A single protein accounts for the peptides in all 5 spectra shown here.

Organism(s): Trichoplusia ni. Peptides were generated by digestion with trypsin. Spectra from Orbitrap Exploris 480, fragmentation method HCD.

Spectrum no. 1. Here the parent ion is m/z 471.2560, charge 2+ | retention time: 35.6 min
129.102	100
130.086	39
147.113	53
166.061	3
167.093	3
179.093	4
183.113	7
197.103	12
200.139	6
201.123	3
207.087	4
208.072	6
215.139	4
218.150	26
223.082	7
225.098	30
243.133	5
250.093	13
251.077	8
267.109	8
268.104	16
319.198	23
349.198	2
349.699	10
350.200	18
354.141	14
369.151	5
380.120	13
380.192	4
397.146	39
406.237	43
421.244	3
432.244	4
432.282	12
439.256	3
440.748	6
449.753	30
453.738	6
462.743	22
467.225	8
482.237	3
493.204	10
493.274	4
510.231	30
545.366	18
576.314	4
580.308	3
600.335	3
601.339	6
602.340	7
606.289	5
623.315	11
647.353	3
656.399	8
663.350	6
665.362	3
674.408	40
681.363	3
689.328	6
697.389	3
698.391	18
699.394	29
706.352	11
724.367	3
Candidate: (+43.01)-SHEILTAK
Confidence in the match: 0.90
Assignments:
- y1-H2O, 129.102
- y1-NH3, 130.086
- y1, 147.113
- y2-H2O, 200.139
- y2-NH3, 201.123
- int LT, 215.139
- y2, 218.150
- int EI, 243.133
- b2-H2O, 250.093
- int HE, 267.109
- b2, 268.104
- y3, 319.198
- a3, 369.151
- int HEI, 380.192
- b3, 397.146
- y7++, 406.237
- y4, 432.282
- p-NH3++, 462.743
- a4, 482.237
- int HEIL, 493.274
- b4, 510.231
- y5, 545.366
- b5, 623.315
- y6-H2O, 656.399
- y6, 674.408
- b6-H2O, 706.352
- b6, 724.367

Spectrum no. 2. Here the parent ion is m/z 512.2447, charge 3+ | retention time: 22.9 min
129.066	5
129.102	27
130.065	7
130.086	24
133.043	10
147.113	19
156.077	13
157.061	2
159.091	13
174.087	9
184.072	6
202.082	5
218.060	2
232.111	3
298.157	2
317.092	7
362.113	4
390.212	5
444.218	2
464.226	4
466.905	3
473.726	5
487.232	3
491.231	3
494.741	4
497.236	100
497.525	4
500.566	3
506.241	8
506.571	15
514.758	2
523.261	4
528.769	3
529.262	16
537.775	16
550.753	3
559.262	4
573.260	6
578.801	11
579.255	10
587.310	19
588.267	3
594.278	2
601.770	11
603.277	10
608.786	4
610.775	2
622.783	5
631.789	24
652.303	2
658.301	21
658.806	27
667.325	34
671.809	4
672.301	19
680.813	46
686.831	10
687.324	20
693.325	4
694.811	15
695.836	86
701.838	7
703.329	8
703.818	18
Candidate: (+57.02)-SGC(+57.02)VGGRREEGWK
Confidence in the match: 0.85
Not ruled out: anything else - 0.15
Assignments:
- y1-H2O, 129.102
- y1-NH3, 130.086
- C(cam) immonium, 133.043
- y1, 147.113
- W immonium, 159.091
- a2, 174.087
- b2-H2O, 184.072
- b2, 202.082
- int GC(+57.02), 218.060
- b3, 362.113
- y3, 390.212
- b8++, 444.218
- y12+++, 464.226
- p-H2O+++, 506.241
- p-NH3+++, 506.571
- y9-H2O++, 528.769
- y9-NH3++, 529.262
- y9++, 537.775
- b10++, 573.260
- y10-NH3++, 578.801
- y10++, 587.310
- b11++, 601.770
- y11-NH3++, 658.806
- y11++, 667.325
- y12-H2O++, 686.831
- y12-NH3++, 687.324
- b12++, 694.811
- y12++, 695.836

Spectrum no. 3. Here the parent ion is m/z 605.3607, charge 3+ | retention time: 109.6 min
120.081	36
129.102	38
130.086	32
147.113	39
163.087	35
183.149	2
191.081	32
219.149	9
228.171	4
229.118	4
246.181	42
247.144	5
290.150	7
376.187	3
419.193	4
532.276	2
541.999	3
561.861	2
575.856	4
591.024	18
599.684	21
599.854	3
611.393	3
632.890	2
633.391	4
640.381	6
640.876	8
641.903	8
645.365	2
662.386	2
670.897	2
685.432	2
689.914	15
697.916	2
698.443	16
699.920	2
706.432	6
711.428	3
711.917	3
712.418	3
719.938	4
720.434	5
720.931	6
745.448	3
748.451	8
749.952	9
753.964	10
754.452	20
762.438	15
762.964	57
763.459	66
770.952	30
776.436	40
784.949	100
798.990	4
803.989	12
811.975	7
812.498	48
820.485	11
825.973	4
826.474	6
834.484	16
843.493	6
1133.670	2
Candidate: (+43.01)-FVELLLQRRAAVEVK
Confidence in the match: 0.85
Not ruled out: anything else - 0.15
Assignments:
- F immonium, 120.081
- y1-H2O, 129.102
- y1-NH3, 130.086
- y1, 147.113
- a1, 163.087
- b1, 191.081
- y2-H2O, 228.171
- int VE, 229.118
- y2, 246.181
- b2, 290.150
- b3, 419.193
- b4, 532.276
- y14+++, 541.999
- p-NH3+++, 599.684
- b9++, 599.854
- y11-H2O++, 632.890
- y11-NH3++, 633.391
- y11++, 641.903
- b5, 645.365
- b11-NH3++, 662.386
- b11++, 670.897
- y12++, 698.443
- b12-H2O++, 711.428
- b12-NH3++, 711.917
- b12-NH3++ isotope, 712.418
- b12++, 720.434
- b12++ isotope, 720.931
- y13-H2O++, 753.964
- y7-H2O, 754.452
- y13++, 762.964
- y13++ isotope, 763.459
- b13-NH3++, 776.436
- b13++, 784.949
- y14-NH3++, 803.989
- y14++, 812.498
- b14-NH3++, 825.973
- b14-NH3++ isotope, 826.474
- b14++, 834.484

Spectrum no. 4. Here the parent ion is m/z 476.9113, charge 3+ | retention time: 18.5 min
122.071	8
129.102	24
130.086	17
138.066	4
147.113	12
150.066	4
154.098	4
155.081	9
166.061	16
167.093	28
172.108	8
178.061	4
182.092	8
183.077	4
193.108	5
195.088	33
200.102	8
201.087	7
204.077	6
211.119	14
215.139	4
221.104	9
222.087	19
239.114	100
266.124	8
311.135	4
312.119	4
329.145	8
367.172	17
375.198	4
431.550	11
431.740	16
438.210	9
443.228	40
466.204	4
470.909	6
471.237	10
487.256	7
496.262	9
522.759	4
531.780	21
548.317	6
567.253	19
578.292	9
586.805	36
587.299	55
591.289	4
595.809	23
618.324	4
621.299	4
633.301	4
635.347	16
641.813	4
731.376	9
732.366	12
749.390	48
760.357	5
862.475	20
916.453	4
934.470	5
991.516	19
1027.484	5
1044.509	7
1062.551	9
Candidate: THQAEINSRTGSK
Confidence in the match: 0.99
Assignments:
- y1-H2O, 129.102
- y1-NH3, 130.086
- y1, 147.113
- int QA-CO, 172.108
- int AE-H2O, 183.077
- int QA, 200.102
- int AE, 201.087
- a2, 211.119
- b2-H2O, 221.104
- b2, 239.114
- int HQ, 266.124
- int QAE-H2O, 311.135
- int QAE, 329.145
- b3, 367.172
- y7++, 375.198
- y8++, 431.740
- b4, 438.210
- y12+++, 443.228
- int HQAE, 466.204
- p-H2O+++, 470.909
- p-NH3+++, 471.237
- y9-H2O++, 487.256
- y9++, 496.262
- y10++, 531.780
- y5, 548.317
- b5, 567.253
- y11-H2O++, 586.805
- y11-NH3++, 587.299
- y11++, 595.809
- y6-NH3, 618.324
- b12-NH3++, 633.301
- y6, 635.347
- b12++, 641.813
- y7-H2O, 731.376
- y7-NH3, 732.366
- y7, 749.390
- y8, 862.475
- y9, 991.516
- y10, 1062.551

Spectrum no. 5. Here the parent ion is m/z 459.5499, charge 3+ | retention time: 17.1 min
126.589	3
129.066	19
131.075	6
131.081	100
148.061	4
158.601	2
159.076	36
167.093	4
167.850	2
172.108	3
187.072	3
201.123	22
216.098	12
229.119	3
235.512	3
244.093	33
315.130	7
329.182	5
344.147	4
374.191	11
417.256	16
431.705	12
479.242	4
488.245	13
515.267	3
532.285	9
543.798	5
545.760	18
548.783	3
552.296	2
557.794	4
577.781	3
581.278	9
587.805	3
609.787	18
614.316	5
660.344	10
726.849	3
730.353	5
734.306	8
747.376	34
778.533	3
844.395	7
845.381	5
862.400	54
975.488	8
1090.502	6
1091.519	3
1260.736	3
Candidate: SAGADIDSQDNRK
Confidence in the match: 0.99
Assignments:
- int AG, 129.066
- a2, 131.081
- b2, 159.076
- int AD, 187.072
- int DI-CO, 201.123
- b3, 216.098
- int DI, 229.119
- int QD, 244.093
- int AGAD, 315.130
- int DID, 344.147
- y6++, 374.191
- y3, 417.256
- y7++, 431.705
- y8-H2O++, 479.242
- y8++, 488.245
- y4, 532.285
- y9++, 545.760
- y10++, 581.278
- y11++, 609.787
- y5, 660.344
- y6-NH3, 730.353
- y6, 747.376
- y7-H2O, 844.395
- y7-NH3, 845.381
- y7, 862.400
- y8, 975.488

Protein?
Ankyrin repeat domain-containing protein 17 isoform X1 (LOC113496677, A0A7E5VUF2).